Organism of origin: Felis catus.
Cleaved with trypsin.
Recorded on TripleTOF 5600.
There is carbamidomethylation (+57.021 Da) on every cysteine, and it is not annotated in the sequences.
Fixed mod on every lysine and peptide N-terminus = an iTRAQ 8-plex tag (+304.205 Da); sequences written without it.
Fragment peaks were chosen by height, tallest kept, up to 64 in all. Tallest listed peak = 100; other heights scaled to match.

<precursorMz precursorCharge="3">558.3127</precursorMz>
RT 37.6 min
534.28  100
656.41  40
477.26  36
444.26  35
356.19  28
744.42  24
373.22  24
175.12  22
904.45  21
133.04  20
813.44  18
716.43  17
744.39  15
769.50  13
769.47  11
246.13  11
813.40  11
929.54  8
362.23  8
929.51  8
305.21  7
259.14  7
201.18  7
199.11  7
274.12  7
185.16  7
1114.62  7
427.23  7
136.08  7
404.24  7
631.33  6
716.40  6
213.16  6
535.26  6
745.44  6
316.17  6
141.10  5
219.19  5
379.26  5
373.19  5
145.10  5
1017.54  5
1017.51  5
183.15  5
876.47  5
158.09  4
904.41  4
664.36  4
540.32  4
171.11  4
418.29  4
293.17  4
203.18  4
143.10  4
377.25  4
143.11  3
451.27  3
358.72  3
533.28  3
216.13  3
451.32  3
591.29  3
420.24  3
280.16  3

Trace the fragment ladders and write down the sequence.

The precursor m/z of 558.3127 at charge 3+ translates to a neutral mass of 1671.916 Da.

y series, read from the C-terminus, starting from water plus a proton (19.018):
y1 175.12: +156.10 = R
y3 373.22: +198.10 = a gap that could be P + T
y4 444.26: +71.04 = A
y6 656.41: +212.15 = a gap that could be L/I + V
y7 769.50: +113.09 = L/I
y8 929.54: +160.04 = C(+57.02)
Whole peptide (MH+) minus the last y ion: 743.38 = a stretch that the mass alone does not identify

For the b series, read from the N-terminus and start from a proton (1.007):
b1 362.23: +361.22 = G with the terminal +304.21
b2 477.26: +115.03 = D
b3 534.28: +57.02 = G
b4 631.33: +97.05 = P
b5 744.42: +113.09 = L/I
b6 904.45: +160.03 = C(+57.02)
b7 1017.54: +113.09 = L/I

What the steps support is GDGPLCL[212.15]A[198.10]R; they leave the rest open. L stands for leucine or isoleucine, which have the same mass.

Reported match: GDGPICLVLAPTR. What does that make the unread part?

VL weighs 212.152, for the gap of 212.15.
PT weighs 198.100, for the gap of 198.10.
Total: 1671.928 Da calculated, 1671.916 Da from the precursor.

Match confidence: 99%
Assigned peaks:
ion	m/z
b3	534.28
y6	656.41
b2	477.26
y4	444.26
y3-NH3	356.19
b5	744.42
y3	373.22
y1	175.12
b6	904.45
immonium C(cam)	133.04
y7	769.50
int. IC-CO	246.13
y8	929.54
b1	362.23
y2-NH3	259.14
int. PT	199.11
int. IC	274.12
int. LV-CO	185.16
y4-NH3	427.23
b4	631.33
int. LV	213.16
int. CLV	373.19
b7	1017.54
y1-NH3	158.09
y5-NH3	540.32
int. PT-CO	171.11